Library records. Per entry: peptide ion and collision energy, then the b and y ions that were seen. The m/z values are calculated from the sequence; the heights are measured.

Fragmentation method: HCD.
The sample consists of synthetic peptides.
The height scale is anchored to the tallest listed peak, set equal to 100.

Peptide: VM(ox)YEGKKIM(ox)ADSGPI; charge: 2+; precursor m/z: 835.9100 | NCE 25
229.155   100 = y(2), 247.111   44 = b(2)
286.176   22 = y(3), 373.208   28 = y(4)
410.174   19 = b(3), 488.235   6 = y(5)
539.217   19 = b(4), 559.272   12 = y(6)
596.238   3 = b(5), 649.810   62 = b(11)++
693.326   19 = b(12)++, 706.308   16 = y(7)
712.858   53 = y(13)++, 721.836   34 = b(13)++
770.363   16 = b(14)++, 786.376   22 = y(14)++
819.392   6 = y(8), 852.428   12 = b(7)
947.487   12 = y(9), 965.512   12 = b(8)
1075.582   3 = y(10), 1112.548   12 = b(9)
1132.603   25 = y(11), 1183.585   9 = b(10)
1261.646   6 = y(12), 1298.612   22 = b(11)
1385.644   6 = b(12), 1424.709   25 = y(13)
1442.665   19 = b(13)

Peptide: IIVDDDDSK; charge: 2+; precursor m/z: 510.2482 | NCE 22
227.175   42 = b(2), 234.145   3 = y(2)
326.244   3 = b(3), 397.164   3 = y(7)++
453.706   3 = y(8)++, 579.226   3 = y(5)
694.253   15 = y(6), 786.352   1 = b(7)
793.321   100 = y(7), 906.405   8 = y(8)

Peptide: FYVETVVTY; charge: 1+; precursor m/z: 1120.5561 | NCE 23
311.139   4 = b(2), 382.197   3 = y(3)
410.207   9 = b(3), 481.266   4 = y(4)
539.250   19 = b(4), 582.313   10 = y(5)
640.298   31 = b(5), 711.356   16 = y(6)
739.366   100 = b(6), 810.424   13 = y(7)
838.435   71 = b(7), 939.482   56 = b(8)

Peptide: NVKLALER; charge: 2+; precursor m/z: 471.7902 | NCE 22
175.119   15 = y(1), 214.119   49 = b(2)
304.162   4 = y(2), 342.214   9 = b(3)
365.235   100 = y(6)++, 414.769   26 = y(7)++
417.246   11 = y(3), 455.298   20 = b(4)
488.283   50 = y(4), 526.335   5 = b(5)
601.367   76 = y(5), 639.419   2 = b(6)
729.462   83 = y(6), 768.461   5 = b(7)

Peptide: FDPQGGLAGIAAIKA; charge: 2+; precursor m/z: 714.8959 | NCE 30
218.150   18 = y(2), 263.103   6 = b(2)
331.234   4 = y(3), 402.271   4 = y(4)
473.308   5 = y(5), 488.214   2 = b(4)
535.322   3 = y(12)++, 545.235   2 = b(5)
583.848   100 = y(13)++, 602.257   1 = b(6)
641.362   1 = y(14)++, 643.414   6 = y(7)
714.451   13 = y(8), 786.378   2 = b(8)
827.535   2 = y(9), 884.556   5 = y(10)
941.578   23 = y(11), 956.484   1 = b(10)
1069.636   3 = y(12), 1166.689   5 = y(13)

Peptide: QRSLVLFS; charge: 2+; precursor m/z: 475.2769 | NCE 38
106.050   10 = y(1), 253.118   23 = y(2)
285.167   5 = b(2), 372.199   5 = b(3)
485.283   33 = b(4), 584.352   100 = b(5)
697.436   69 = b(6)

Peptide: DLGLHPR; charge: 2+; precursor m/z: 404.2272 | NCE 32
175.119   10 = y(1), 229.118   14 = b(2)
261.661   3 = y(4)++, 272.172   37 = y(2)
286.140   15 = b(3), 290.172   18 = y(5)++
346.714   7 = y(6)++, 409.231   28 = y(3)
522.315   11 = y(4), 579.336   100 = y(5)
692.420   1 = y(6)

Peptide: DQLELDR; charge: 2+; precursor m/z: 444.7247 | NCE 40
175.119   100 = y(1), 244.093   45 = b(2)
290.146   23 = y(2), 357.177   1 = b(3)
403.230   51 = y(3), 532.273   59 = y(4)
645.357   61 = y(5)

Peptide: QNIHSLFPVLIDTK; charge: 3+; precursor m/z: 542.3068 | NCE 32
147.113   13 = y(1), 243.109   5 = b(2)
247.130   2 = b(4)++, 248.160   95 = y(2)
290.646   10 = b(5)++, 295.181   1 = y(5)++
347.188   9 = b(6)++, 356.193   5 = b(3)
363.187   36 = y(3), 393.242   54 = y(7)++
420.722   6 = b(7)++, 466.776   4 = y(8)++
469.248   8 = b(8)++, 493.252   9 = b(4)
518.782   2 = b(9)++, 580.284   21 = b(5)
589.356   100 = y(5), 635.364   2 = y(11)++
688.424   41 = y(6), 693.368   31 = b(6)
785.477   100 = y(7), 840.436   37 = b(7)
932.545   8 = y(8), 1036.557   3 = b(9)
1132.661   3 = y(10)

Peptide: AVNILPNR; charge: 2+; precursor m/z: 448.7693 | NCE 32
171.113   35 = b(2), 175.119   15 = y(1)
285.156   47 = b(3), 289.162   2 = y(2)
386.215   87 = y(3), 398.240   8 = b(4)
499.299   88 = y(4), 612.383   32 = y(5)
726.426   100 = y(6)

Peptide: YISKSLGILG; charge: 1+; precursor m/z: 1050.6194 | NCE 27
277.155   7 = b(2), 364.187   8 = b(3)
492.282   17 = b(4), 559.345   2 = y(6)
579.314   20 = b(5), 687.440   11 = y(7)
692.398   30 = b(6), 749.419   20 = b(7)
774.472   20 = y(8), 862.503   100 = b(8)
975.587   74 = b(9)

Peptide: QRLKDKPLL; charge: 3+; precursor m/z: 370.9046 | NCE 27
132.102   59 = y(1), 245.186   6 = y(2)
285.167   8 = b(2), 342.239   17 = y(3)
357.231   1 = y(6)++, 385.238   24 = b(6)++
398.251   7 = b(3), 413.773   2 = y(7)++
433.764   21 = b(7)++, 470.334   7 = y(4)
490.306   100 = b(8)++, 491.824   8 = y(8)++
526.346   6 = b(4), 585.361   19 = y(5)
641.373   11 = b(5), 713.456   2 = y(6)
769.468   12 = b(6), 866.521   2 = b(7)